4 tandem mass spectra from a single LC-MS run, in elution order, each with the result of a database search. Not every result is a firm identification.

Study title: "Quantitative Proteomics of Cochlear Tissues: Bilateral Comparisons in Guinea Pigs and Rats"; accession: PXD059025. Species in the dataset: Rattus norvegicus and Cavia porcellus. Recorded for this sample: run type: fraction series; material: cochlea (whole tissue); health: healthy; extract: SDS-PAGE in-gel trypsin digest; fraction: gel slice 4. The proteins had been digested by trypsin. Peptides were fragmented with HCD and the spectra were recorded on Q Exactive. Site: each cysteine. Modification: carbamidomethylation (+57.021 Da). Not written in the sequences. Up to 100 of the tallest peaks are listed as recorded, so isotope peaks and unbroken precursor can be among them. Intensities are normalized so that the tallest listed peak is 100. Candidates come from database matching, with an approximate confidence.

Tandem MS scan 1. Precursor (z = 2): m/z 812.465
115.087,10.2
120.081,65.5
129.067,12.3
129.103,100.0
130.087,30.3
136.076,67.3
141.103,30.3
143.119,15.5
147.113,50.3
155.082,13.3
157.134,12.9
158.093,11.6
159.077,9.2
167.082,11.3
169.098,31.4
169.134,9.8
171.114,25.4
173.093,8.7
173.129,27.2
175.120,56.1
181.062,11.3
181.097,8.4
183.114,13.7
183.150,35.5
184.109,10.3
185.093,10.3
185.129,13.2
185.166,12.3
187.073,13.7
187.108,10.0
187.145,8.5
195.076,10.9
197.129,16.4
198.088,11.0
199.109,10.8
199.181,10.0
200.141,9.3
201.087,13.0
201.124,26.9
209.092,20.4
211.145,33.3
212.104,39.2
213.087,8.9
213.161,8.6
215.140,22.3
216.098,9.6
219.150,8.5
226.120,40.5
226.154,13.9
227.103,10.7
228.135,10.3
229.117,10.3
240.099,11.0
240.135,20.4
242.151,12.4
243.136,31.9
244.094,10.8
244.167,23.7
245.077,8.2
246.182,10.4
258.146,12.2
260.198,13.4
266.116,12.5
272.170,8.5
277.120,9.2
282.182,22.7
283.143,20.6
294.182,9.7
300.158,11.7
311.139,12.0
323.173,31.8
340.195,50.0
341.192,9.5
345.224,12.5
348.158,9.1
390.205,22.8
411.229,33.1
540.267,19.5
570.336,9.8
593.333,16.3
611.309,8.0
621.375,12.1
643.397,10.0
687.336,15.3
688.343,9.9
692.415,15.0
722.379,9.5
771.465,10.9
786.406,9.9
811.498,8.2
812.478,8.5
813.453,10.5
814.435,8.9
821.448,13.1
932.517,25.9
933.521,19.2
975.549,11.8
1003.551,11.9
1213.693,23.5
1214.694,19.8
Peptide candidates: unknown
Observed mass: 1622.915 Da

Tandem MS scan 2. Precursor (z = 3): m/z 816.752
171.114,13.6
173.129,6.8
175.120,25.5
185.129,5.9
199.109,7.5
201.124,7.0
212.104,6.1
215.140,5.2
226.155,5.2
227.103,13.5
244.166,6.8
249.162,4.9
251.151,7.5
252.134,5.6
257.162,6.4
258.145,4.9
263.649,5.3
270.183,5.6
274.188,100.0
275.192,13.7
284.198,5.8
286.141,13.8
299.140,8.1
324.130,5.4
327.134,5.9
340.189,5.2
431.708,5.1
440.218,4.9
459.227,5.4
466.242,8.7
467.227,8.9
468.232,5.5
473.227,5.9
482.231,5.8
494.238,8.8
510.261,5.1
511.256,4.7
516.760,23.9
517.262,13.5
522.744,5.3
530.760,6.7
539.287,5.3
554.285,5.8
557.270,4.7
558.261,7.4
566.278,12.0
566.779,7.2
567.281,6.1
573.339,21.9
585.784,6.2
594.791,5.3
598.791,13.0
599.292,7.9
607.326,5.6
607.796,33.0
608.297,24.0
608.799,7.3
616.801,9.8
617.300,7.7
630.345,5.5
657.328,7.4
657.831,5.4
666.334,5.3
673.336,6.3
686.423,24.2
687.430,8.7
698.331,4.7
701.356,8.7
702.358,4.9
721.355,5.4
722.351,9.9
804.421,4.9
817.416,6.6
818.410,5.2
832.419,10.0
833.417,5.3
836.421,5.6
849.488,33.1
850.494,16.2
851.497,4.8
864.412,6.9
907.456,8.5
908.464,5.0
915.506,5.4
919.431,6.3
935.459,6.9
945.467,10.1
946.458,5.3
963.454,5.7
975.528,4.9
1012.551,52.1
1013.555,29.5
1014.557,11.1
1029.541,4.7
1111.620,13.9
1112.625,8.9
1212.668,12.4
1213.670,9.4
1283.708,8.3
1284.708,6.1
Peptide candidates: {"SPTHASPQHTQAEKESALKGTSR": "long shot"}
Observed mass: 2447.234 Da
Ion assignments:
y1 175.120
b3 286.141
b4++ 212.104
b5 494.238
b10++ 522.744
a3 258.145
a5 466.242

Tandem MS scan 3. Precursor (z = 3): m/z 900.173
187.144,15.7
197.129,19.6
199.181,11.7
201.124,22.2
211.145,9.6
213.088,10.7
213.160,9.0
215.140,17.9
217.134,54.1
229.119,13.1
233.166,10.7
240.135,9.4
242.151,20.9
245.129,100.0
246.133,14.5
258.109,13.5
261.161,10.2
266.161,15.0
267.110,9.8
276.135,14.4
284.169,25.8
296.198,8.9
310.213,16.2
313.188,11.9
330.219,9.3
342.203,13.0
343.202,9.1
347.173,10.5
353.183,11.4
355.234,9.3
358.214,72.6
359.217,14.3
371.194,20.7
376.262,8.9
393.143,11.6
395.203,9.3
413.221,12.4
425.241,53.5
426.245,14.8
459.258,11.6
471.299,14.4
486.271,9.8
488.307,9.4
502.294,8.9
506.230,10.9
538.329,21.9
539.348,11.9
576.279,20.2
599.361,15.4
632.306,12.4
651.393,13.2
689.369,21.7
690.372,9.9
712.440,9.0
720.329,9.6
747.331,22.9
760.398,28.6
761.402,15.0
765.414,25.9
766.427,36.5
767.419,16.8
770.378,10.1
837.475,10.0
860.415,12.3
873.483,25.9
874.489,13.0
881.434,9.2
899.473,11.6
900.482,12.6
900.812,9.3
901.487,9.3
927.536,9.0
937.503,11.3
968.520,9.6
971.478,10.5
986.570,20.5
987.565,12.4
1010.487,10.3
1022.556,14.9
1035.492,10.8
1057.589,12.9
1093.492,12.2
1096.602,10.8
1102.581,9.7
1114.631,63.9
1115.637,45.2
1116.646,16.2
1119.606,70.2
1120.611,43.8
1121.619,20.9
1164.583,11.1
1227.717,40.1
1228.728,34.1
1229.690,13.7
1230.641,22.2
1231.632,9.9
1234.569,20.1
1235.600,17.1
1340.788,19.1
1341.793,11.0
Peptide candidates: no peptide assigned
Observed mass: 2697.497 Da

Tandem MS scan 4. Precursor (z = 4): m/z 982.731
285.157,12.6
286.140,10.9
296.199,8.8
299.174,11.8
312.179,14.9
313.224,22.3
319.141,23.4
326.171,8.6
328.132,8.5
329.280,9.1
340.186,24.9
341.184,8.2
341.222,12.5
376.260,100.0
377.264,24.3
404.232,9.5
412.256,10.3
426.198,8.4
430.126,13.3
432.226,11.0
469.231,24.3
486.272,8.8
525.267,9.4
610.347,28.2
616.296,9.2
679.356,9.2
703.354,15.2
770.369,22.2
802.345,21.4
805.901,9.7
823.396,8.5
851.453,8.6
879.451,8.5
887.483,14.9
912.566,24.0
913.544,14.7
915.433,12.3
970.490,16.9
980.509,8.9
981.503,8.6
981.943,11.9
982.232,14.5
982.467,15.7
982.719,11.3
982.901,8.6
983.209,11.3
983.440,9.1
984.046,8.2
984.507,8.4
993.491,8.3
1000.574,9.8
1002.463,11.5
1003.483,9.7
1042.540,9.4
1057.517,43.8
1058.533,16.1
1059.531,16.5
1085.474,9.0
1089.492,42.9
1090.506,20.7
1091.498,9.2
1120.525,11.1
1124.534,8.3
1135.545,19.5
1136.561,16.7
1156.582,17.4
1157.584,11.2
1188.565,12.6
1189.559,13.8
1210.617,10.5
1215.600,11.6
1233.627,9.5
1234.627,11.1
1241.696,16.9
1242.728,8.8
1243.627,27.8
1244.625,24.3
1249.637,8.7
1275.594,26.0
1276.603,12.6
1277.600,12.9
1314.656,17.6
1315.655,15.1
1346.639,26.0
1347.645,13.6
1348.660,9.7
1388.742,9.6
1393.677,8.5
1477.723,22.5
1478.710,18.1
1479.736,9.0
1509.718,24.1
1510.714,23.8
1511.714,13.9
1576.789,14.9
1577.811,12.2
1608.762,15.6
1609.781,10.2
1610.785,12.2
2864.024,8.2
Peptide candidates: none found
Observed mass: 3926.895 Da